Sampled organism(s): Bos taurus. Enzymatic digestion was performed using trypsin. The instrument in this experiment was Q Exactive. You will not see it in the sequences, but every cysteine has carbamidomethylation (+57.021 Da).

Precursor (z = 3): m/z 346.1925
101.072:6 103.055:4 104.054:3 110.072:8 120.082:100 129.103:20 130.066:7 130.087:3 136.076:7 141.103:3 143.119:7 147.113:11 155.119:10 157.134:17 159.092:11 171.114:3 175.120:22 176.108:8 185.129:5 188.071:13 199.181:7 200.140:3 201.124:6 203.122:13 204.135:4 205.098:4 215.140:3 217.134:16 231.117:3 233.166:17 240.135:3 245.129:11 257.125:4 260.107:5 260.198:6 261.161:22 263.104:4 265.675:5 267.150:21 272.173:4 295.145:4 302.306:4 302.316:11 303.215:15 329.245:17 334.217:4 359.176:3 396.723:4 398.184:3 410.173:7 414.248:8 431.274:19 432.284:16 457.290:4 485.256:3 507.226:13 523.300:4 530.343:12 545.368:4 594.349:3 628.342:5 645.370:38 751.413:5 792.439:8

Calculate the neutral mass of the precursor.
The neutral mass is 1035.556 Da, from (m/z − 1.00728) × 3.

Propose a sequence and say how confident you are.
  PFFDVQKR: confident

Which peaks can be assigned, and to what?
y1 +R at 175.120; y2 +K at 303.215; y3 +Q at 431.274; y4 +V at 530.343; y4^2+ at 265.675; y5 +D at 645.370; y6 +F at 792.439; y6^2+ at 396.723; b2 +PF at 245.129; b4 +FD at 507.226; y3-17 at 414.248; y5-17 at 628.342; a2 at 217.134; int. FD at 263.104; int. FF-28 at 267.150; int. FF at 295.145; int. FFD at 410.173; Imm-Q at 101.072; Imm-F at 120.082

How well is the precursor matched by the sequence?
The theoretical m/z is 346.1907, which gives an error of +5.3 ppm.